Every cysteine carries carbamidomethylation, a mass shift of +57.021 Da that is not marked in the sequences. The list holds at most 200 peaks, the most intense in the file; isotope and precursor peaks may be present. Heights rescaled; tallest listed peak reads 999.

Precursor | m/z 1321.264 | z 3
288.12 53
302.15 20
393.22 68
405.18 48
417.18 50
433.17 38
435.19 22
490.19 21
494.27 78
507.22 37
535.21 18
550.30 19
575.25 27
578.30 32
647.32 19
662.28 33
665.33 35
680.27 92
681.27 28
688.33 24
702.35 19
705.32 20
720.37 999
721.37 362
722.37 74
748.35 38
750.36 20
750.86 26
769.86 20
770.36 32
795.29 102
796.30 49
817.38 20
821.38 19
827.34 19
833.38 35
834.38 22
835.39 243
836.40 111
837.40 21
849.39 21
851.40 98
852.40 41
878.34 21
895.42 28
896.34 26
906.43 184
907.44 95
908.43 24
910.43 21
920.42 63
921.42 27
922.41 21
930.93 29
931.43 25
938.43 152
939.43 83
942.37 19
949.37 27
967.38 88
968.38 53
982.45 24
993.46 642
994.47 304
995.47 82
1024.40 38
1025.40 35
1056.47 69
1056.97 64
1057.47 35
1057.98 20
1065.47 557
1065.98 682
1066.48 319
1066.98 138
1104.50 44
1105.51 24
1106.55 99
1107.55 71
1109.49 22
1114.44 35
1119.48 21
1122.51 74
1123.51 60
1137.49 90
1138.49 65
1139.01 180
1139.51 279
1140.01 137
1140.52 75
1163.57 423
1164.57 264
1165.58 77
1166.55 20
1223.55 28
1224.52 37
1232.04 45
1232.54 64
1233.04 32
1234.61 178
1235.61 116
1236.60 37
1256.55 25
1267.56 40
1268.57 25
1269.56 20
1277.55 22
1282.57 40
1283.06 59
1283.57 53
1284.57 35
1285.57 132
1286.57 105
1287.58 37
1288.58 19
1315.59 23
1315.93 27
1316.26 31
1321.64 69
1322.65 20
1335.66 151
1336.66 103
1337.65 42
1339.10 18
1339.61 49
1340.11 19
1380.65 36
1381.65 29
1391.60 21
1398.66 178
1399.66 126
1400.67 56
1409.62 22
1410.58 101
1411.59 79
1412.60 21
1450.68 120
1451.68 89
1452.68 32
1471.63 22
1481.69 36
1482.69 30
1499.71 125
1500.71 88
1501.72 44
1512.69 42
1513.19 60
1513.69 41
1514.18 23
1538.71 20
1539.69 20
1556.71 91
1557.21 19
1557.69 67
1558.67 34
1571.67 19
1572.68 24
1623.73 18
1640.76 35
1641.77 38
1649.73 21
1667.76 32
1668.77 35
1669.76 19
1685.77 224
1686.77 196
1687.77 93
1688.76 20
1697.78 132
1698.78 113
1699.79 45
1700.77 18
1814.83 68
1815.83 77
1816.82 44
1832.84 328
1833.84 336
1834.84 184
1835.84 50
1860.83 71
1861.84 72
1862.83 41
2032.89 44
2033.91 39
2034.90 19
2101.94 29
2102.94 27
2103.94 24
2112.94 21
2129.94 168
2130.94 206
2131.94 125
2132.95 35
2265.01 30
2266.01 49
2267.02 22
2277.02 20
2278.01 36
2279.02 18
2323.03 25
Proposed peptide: YLGPFSGESPSYLTGEFPGDYGW(kyn)DTAGLSADPETFAR
P(correct): 0.90
Other candidates: none
Formula: C180H249N41O61 | Theoretical neutral mass: 3960.7643 Da | Explained intensity: 86% | Cleavages seen: 25 of 36 | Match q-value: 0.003 | Measured neutral mass: 3960.770 Da | Order taken from the database: Y1-F5, G7-E8, P10-S11, G15-E16, G19-D20, P32-E33, F35-R37
Marked peaks: 720.37 y6, 1065.98 y20^2 M+1, 993.46 y9, 1065.47 y20^2, 1163.57 y11, 721.37 y6 M+1, 1833.84 b17 M+1, 1832.84 b17, 1066.48 y20^2 M+2, 994.47 y9 M+1, 1139.51 y21^2 M+1, 1164.57 y11 M+1, 835.39 y7, 1685.77 b16, 2130.94 y20 M+1, 1686.77 b16 M+1, 906.43 y8, 1834.84 b17 M+2, 1139.01 y21^2, 1234.61 y12, 1398.66 b13, 2129.94 y20, 938.43 b9, 1335.66 y13, 1066.98 y20^2 M+3, 1140.01 y21^2 M+2, 1697.78 y16, 1285.57 b12, 1399.66 b13 M+1, 1499.71 b14, 2131.94 y20 M+2, 1450.68 y14, 1235.61 y12 M+1, 1698.78 y16 M+1, 836.40 y7 M+1, 1286.57 b12 M+1, 1336.66 y13 M+1, 1106.55 y10, 851.40 b8, 907.44 y8 M+1, 1687.77 b16 M+2, 680.27 internal PGDYGW(kyn), 1451.68 y14 M+1, 1500.71 b14 M+1, 939.43 b9 M+1, 995.47 y9 M+2, 494.27 y4, 1165.58 y11 M+2, 1140.52 y21^2 M+3, 1122.51 b11, 722.37 y6 M+2, 1861.84 y17 M+1, 1860.83 y17, 1107.55 y10 M+1, 1056.47 y20-H2O^2, 393.22 y3, 1232.54 y23^2 M+1, 1056.97 y20-H2O^2 M+1, 920.42 b9-H2O, 1513.19 y28^2 M+1, 1123.51 b11 M+1, 1283.06 y24^2 M+1, 1400.67 b13 M+2, 1283.57 y24^2 M+2, 288.12 internal TGE, 417.18 internal FPGD, 1835.84 b17 M+3, 1339.61 y25^2 M+1, 2266.01 b21 M+1, 1699.79 y16 M+2, 1232.04 y23^2, 1501.72 b14 M+2, 1104.50 b11-H2O, 2032.89 y19, 1512.69 y28^2, 1337.65 y13 M+2, 1862.83 y17 M+2, 852.40 b8 M+1, 1513.69 y28^2 M+2, 1282.57 y24^2, 1267.56 b12-H2O, 2033.91 y19 M+1, 1641.77 y15 M+1, 433.17 internal PGDY, 1287.58 b12 M+2, 1481.69 b14-H2O, 2278.01 y21 M+1, 1380.65 b13-H2O, 1640.76 y15, 1057.47 y20-H2O^2 M+2, 1668.77 b16-H2O M+1, 665.33 b6, 833.38 b8-H2O, 2132.95 y20 M+3, 1452.68 y14 M+2, 1233.04 y23^2 M+2, 578.30 b5, 1667.76 b16-H2O, 1482.69 b14-H2O M+1, 2265.01 b21, 930.93 y17^2, 2101.94 b20, 1381.65 b13-H2O M+1, 681.27 internal PGDYGW(kyn) M+1, 1315.93 precursor-NH3^3 M+1, 2102.94 b20 M+1, 921.42 b9-H2O M+1, 931.43 y17^2 M+1, 1268.57 b12-H2O M+1, 908.43 y8 M+2, 1105.51 b11-H2O M+1, 2103.94 b20 M+2, 1315.59 precursor-NH3^3, 1514.18 y28^2 M+3, 2267.02 b21 M+2, 435.19 internal SPSY, 834.38 b8-H2O M+1, 490.19 internal PGDYG, 2112.94 y20-NH3, 910.43 a9, 837.40 y7 M+2, 922.41 b9-H2O M+2, 849.39 y16^2, 2277.02 y21, 302.15 internal GPF, 1538.71 b15-H2O, 817.38 y7-H2O, 1057.98 y20-H2O^2 M+3, 2034.90 y19 M+2, 550.30 a5, 1340.11 y25^2 M+2, 1669.76 b16-H2O M+2, 1288.58 b12 M+3, 702.35 y6-H2O, 647.32 b6-H2O, 2279.02 y21 M+2, 1623.73 y15-NH3, 1339.10 y25^2

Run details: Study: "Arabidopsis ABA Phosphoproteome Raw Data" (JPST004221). Sample source (organism): Arabidopsis thaliana. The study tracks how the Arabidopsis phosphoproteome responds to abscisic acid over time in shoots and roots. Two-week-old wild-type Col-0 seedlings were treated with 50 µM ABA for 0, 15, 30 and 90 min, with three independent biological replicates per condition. Recorded for this sample: strain: Col-0; genotype: wild type; material: shoot; treatment: abscisic acid (ABA); dose: 50 µM; time: 90 min; extract: phosphopeptide enrichment (HAMMOC). Enzyme: trypsin. Fragmentation was carried out by HCD, with Q Exactive as the instrument.